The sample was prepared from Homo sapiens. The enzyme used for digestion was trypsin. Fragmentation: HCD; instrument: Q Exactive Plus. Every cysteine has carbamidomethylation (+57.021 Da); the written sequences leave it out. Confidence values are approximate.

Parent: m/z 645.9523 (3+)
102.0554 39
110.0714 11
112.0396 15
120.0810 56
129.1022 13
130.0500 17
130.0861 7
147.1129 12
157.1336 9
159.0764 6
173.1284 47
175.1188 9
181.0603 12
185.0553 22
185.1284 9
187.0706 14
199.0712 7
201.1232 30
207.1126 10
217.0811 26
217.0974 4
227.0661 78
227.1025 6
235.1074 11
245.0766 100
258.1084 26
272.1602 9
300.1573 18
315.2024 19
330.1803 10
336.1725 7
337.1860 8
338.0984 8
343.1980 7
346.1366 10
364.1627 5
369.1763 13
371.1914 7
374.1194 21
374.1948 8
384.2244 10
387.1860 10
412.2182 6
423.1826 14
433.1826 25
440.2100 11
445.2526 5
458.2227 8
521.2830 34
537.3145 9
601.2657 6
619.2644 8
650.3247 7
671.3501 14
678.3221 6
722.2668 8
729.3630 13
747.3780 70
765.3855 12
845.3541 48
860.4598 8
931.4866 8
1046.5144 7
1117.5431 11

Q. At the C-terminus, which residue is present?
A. Lysine [K].

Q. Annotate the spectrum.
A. 245.0766: b2, 227.0661: b2-18, 747.3780: y7-98, 120.0810: F immonium, 845.3541: y7, 102.0554: a1, 521.2830: y5-98, 201.1232: y2-17, 258.1084: int(ADA), 217.0811: a2, 374.1194: b3, 315.2024: y3, 300.1573: int(LAD), 130.0500: b1, 423.1826: y7^2, 187.0706: int(AD), 129.1022: y1-18, 147.1129: y1, 110.0714: H immonium, 235.1074: int(FS), 207.1126: int(FS-28), 384.2244: y4-98, 387.1860: int(SLAD), 272.1602: int(SLA), 157.1336: int(LA-28), 185.1284: int(LA), 860.4598: y8-98, 619.2644: y5, 374.1948: y7-98^2, 650.3247: y6-98, 130.0861: y1-17, 371.1914: int(LADA), 159.0764: int(AD-28), 227.1025: int(PE), 364.1627: int(PEH), 217.0974: int(FS-18)

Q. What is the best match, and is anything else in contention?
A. [Acetyl]-SDEFSLADALPEHS[Phospho]PAK - high

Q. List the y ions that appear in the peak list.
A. y1, y3, y5 and y7.

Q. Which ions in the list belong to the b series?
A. b1, b2 and b3.